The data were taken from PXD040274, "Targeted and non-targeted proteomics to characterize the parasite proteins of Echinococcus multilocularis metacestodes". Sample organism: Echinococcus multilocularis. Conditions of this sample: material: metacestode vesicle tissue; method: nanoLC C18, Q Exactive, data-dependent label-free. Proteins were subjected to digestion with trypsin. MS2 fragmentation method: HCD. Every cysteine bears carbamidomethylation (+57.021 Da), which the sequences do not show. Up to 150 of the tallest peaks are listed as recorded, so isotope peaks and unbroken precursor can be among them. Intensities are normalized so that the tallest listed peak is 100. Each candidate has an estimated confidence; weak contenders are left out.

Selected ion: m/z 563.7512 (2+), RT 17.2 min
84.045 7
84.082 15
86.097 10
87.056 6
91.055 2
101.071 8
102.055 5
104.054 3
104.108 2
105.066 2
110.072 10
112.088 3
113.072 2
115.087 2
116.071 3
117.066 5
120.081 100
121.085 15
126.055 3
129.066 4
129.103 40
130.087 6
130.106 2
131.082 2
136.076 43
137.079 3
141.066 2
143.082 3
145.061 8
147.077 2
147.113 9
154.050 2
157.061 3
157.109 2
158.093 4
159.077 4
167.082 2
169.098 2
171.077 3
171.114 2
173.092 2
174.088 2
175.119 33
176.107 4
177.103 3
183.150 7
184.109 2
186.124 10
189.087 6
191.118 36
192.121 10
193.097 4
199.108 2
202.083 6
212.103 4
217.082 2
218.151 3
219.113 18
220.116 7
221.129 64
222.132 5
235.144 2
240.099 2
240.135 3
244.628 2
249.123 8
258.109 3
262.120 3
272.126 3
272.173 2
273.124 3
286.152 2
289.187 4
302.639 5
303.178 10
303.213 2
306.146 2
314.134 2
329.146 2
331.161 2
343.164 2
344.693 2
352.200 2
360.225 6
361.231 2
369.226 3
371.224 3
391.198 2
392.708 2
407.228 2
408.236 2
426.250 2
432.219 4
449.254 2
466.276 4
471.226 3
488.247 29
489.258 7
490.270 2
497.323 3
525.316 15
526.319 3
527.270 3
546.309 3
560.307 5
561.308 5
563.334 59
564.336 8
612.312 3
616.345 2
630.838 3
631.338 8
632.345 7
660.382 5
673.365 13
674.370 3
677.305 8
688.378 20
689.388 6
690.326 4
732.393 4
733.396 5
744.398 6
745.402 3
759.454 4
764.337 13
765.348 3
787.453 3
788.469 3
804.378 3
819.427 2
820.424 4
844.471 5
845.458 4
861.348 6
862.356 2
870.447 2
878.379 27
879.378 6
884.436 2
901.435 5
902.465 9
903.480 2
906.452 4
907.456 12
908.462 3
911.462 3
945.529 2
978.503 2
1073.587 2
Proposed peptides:
- TFNSNMEQR - 99%
Elemental formula: C45H71N15O17S | Calculated mass: 1125.4873 Da | Precursor error: +0.5 ppm | From protein: Brefeldin A inhibited guanine (EmuJ_000708200, A0A068Y4W7) | Protein positions: 1850-1858 | Organism: Echinococcus multilocularis | Measured neutral mass: 1125.488 Da
Annotation: 175.119 y(1), 303.178 y(2), 432.219 y(3), 677.305 y(5), 764.337 y(6), 878.379 y(7), 249.123 b(2), 157.109 y(1)-H2O, 158.093 y(1)-NH3, 286.152 y(2)-NH3, 861.348 y(7)-NH3, 221.129 a(2), 84.045 imm E-H2O, 87.056 imm N, 101.071 imm Q, 102.055 imm E, 104.054 imm M, 112.088 imm R-NH3, 120.081 imm F, 121.085 imm F 13C, 222.132 a(2) 13C, 862.356 y(7)-NH3 13C, 879.378 y(7) 13C